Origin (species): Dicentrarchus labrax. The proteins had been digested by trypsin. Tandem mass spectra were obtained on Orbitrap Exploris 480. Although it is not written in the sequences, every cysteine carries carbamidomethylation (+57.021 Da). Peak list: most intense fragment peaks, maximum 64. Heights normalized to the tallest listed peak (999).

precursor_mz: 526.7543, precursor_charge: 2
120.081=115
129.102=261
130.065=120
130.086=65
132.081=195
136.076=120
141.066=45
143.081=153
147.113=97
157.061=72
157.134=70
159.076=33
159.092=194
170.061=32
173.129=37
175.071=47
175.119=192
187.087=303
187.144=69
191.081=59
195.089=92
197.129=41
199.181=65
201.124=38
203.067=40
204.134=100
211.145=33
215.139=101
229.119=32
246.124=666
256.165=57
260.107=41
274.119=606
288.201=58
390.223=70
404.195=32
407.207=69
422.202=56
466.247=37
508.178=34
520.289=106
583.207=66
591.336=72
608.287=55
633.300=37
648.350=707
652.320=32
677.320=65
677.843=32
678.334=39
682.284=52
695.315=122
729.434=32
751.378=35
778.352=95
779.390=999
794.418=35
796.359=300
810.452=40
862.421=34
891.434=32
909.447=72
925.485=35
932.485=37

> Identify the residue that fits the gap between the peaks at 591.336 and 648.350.
A residue mass of 57.021, that of glycine (G), matches the observed gap of 57.014.

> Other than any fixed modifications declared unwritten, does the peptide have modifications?
Nope.

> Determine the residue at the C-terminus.
Arginine (R).

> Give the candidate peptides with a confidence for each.
SWMGAITMR [0.99]

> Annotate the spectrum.
mz,ion
159.092,W immonium
175.119,y1
187.144,int(IT-28)
197.129,int(IT-18)
215.139,int(IT)
246.124,a2
260.107,int(MGA)
274.119,b2
407.207,y3
520.289,y4
591.336,y5
648.350,y6
779.390,y7

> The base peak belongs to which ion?
m/z 779.390 is assigned as y7, that is, the last 7 residues (MGAITMR), charge 1+.

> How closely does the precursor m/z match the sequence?
Calculation gives m/z 526.7544, hence an error of -0.2 ppm.